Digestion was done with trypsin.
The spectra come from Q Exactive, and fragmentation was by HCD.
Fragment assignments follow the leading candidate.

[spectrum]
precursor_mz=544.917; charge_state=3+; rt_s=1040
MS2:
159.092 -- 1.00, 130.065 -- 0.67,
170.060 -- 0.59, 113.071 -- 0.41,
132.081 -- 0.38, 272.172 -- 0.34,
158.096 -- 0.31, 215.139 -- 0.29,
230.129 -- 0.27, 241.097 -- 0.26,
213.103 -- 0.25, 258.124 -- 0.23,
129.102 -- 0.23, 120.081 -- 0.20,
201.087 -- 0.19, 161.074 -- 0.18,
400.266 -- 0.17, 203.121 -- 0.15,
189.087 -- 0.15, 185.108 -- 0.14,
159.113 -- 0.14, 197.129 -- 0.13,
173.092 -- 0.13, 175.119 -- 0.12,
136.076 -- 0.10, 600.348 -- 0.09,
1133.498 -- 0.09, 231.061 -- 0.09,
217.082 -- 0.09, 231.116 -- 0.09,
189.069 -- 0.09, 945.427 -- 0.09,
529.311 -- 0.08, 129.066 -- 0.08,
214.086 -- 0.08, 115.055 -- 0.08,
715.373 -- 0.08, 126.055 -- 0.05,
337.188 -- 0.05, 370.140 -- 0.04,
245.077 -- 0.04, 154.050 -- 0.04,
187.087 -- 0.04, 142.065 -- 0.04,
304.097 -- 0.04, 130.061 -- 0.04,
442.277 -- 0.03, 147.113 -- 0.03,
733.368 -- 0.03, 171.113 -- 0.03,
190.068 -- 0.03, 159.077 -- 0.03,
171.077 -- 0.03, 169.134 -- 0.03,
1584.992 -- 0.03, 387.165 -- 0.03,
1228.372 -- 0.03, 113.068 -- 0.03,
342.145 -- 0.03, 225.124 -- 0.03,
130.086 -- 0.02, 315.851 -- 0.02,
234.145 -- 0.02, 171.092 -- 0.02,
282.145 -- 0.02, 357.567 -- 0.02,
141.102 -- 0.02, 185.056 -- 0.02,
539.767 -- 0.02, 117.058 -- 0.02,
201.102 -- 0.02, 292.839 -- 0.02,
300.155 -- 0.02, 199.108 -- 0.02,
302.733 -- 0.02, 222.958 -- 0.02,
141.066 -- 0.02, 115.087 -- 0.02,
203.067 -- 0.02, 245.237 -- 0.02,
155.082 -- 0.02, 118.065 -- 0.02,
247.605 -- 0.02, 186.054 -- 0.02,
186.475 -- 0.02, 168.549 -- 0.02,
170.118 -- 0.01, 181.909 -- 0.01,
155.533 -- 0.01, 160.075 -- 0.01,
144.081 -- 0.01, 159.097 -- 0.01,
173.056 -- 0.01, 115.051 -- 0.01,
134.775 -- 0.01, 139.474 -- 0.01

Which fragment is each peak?
175.119,y1
272.172,y2
400.266,y3
529.311,y4
600.348,y5
715.373,y6
945.427,y8
1133.498,y10
258.124,b2
387.165,b3
230.129,a2
282.145,int EIG-H2O
300.155,int EIG
304.097,int GMD
159.092,imm. W

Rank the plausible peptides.
WAEIGMDDDAEKPR (99%)

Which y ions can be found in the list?
y1, y2, y3, y4, y5, y6, y8 and y10.

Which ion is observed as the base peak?
At m/z 159.092 the ion is imm. W, which denotes the immonium ion of tryptophan.

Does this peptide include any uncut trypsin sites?
No site was missed.

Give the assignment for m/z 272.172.
The ion at m/z 272.172 is y2, corresponding to the last 2 residues (PR), charge 1+.